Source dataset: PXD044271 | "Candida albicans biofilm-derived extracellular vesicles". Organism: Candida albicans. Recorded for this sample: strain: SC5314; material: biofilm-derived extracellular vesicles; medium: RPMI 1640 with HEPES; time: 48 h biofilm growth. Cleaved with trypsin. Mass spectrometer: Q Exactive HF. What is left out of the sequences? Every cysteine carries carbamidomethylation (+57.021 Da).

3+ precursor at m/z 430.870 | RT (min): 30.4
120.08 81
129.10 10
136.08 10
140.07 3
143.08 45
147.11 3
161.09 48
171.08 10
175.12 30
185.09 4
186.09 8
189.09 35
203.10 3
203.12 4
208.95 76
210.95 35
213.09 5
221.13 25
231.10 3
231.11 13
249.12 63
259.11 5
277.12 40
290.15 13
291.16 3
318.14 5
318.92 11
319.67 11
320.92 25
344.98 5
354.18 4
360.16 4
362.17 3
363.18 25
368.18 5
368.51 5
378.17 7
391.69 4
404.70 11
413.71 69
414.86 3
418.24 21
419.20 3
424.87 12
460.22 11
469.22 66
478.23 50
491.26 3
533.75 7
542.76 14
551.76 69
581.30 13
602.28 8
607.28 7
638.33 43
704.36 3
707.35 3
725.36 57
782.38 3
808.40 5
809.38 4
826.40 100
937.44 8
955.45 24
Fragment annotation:
120.08  Imm-F
136.08  Imm-Y
161.09  a2
171.08  b2-H2O
175.12  y1
189.09  b2
203.10  internal ET-CO
213.09  internal ET-H2O
221.13  internal TF-CO
231.10  internal ET
231.11  internal TF-H2O
249.12  internal TF
259.11  internal FE-H2O
277.12  internal FE
290.15  y2
291.16  y4^2+
318.14  b3-H2O
319.67  y5^2+
354.18  y6-H2O^2+
360.16  internal TFE-H2O
363.18  y6^2+
368.18  y9^3+
368.51  y9^3+ isotope
378.17  internal TFE
404.70  y7-H2O^2+
413.71  y7^2+
418.24  y3
424.87  precursor-H2O^3+
469.22  y8-H2O^2+
478.23  y8^2+
542.76  y9-H2O^2+
551.76  y9^2+
581.30  y4
602.28  y10^2+
638.33  y5
707.35  y6-H2O
725.36  y6
808.40  y7-H2O
809.38  y7-NH3
826.40  y7
937.44  y8-H2O
955.45  y8
ID: STFETSGYKDR, confident
Monoisotopic mass: 1289.5888 Da; Explained intensity: 79%; Backbone bonds with an ion: 10 of 10; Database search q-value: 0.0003; Residues whose order the peaks leave open: none